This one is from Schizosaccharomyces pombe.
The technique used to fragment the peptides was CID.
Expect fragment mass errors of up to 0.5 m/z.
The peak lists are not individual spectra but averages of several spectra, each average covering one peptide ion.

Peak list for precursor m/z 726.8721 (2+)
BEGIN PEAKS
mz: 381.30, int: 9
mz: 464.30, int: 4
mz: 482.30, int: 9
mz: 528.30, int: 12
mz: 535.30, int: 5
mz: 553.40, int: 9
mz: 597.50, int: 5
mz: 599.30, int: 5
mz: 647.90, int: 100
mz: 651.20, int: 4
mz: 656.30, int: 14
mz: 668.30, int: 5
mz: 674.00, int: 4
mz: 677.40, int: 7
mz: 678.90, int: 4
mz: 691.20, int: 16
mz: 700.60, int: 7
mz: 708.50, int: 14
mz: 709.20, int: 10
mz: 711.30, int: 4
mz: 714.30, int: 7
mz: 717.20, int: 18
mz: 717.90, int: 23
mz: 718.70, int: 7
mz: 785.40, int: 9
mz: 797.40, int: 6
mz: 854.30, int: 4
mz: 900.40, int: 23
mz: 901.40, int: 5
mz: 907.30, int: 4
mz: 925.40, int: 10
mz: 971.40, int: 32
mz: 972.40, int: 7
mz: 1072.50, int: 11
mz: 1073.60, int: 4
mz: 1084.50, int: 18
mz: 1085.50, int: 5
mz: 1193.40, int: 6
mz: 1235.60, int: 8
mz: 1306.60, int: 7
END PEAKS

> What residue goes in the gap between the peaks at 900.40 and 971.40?
The gap equals 71.00 and corresponds to alanine (A), which has a residue mass of 71.04.

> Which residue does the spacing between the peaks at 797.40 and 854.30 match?
gap=56.90; residue=glycine (G); residue mass=57.02

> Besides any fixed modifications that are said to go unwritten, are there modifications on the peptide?
No, nothing to report.

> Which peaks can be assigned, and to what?
381.30 (y3), 528.30 (y4), 599.30 (y5), 656.30 (y6), 785.40 (y7), 900.40 (y8), 971.40 (y9), 1084.50 (y10), 647.90 (y12++), 691.20 (y13++), 482.30 (b5), 553.40 (b6), 668.30 (b7), 797.40 (b8), 854.30 (b9), 925.40 (b10), 1072.50 (b11), 1235.60 (b12), 1306.60 (b13), 464.30 (b5-H2O), 535.30 (b6-H2O), 907.30 (b10-H2O), 717.90 (p-H2O++), 901.40 (y8 iso1), 972.40 (y9 iso1), 1073.60 (b11 iso1), 1085.50 (y10 iso1)

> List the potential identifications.
ASPILADEGAFYAK (prob. 99%)